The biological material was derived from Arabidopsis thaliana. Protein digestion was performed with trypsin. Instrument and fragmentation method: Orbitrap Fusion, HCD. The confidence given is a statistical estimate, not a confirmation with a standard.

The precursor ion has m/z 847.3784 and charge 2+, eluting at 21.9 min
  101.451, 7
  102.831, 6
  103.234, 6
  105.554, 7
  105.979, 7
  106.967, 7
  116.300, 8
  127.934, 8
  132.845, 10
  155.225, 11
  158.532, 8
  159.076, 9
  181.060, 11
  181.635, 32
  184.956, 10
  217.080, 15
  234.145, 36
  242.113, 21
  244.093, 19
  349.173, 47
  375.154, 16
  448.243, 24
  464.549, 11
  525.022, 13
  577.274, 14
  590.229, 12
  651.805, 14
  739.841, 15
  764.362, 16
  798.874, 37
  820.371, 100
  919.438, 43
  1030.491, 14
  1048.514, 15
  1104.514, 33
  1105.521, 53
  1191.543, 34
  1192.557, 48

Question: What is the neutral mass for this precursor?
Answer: Subtract 1.00728 from the m/z and multiply the result by 2: 1692.742 Da.

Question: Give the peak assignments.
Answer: y(2) = 234.145; y(3) = 349.173; y(4) = 448.243; y(5) = 577.274; y(8) = 820.371; y(9) = 919.438; y(11) = 1104.514; y(12) = 1191.543; b(2) = 159.076; b(4) = 375.154; y(13)-NH3^2+ = 651.805; b(3)-H2O = 242.113; int TD = 217.080; int DQ = 244.093

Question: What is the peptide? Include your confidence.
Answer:
* ASTDQSGQVGGEEVDSK | 99%

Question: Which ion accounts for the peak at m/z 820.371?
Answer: The identity of the m/z 820.371 peak is y(8): the last 8 residues (GGEEVDSK), charge 1+.